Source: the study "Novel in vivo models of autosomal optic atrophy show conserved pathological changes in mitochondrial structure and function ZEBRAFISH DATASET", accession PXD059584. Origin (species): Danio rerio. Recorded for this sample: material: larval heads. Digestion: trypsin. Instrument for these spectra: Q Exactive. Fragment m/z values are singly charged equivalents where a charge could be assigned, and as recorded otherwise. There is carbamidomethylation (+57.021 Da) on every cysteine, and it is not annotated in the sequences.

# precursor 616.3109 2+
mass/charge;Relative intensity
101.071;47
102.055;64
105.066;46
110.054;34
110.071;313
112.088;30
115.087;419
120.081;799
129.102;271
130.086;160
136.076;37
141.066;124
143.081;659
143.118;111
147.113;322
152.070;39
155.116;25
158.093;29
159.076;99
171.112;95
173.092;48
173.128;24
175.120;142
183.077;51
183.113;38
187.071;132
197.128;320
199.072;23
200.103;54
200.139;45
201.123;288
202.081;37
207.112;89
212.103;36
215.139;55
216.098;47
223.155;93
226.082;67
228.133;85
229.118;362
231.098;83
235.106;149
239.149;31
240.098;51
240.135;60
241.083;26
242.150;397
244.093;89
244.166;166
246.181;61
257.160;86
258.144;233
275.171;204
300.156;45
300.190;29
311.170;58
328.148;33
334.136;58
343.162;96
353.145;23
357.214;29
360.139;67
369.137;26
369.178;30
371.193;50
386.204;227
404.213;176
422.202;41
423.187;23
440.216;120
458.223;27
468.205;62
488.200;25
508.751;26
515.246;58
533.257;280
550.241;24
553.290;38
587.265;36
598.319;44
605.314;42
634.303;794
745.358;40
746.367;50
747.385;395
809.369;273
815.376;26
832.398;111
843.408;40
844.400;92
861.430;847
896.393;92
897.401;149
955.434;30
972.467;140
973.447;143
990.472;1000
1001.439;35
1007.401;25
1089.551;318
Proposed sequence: AAVENLTEEQK
Conf.: almost certain, 99%
Competing matches: none close
Modifications: none
Molecular formula: C51H86N14O21
Theoretical neutral mass: 1230.6092 Da
Precursor error: -1.6 ppm
Intensity explained: 68%
Bond coverage: 9 of 10
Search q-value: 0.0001
Protein: Troponin C, slow skeletal and cardiac muscles (tnnc1b, Q6IQ64)
Taxon: Danio rerio
Observed mass: 1230.607 Da
Order not fixed by the main ion series: none
Peak assignments: 101.071 [imm(Q)], 102.055 [imm(E)], 115.087 [a2], 129.102 [y1-H2O], 130.086 [y1-NH3], 143.081 [b2], 143.118 [int(AV-CO)], 147.113 [y1], 171.112 [int(AV)], 197.128 [int(LT-H2O)], 200.139 [int(NL-CO)], 201.123 [int(VE-CO)], 215.139 [int(LT)], 216.098 [int(EN-CO)], 226.082 [int(EN-H2O)], 228.133 [int(NL)], 229.118 [int(VE)], 231.098 [int(TE)], 242.150 [b3], 244.093 [int(EN)], 257.160 [y2-H2O], 258.144 [y2-NH3], 275.171 [y2], 300.156 [int(AVE)], 343.162 [int(VEN)], 360.139 [int(TEE)], 371.193 [b4], 386.204 [y3-H2O], 404.213 [y3], 458.223 [int(ENLT)], 468.205 [b5-NH3], 488.200 [int(TEEQ)], 515.246 [y4-H2O], 533.257 [y4], 598.319 [b6], 634.303 [y5], 747.385 [y6], 844.400 [y7-NH3], 861.430 [y7], 972.467 [y8-H2O], 973.447 [y8-NH3], 990.472 [y8], 1089.551 [y9]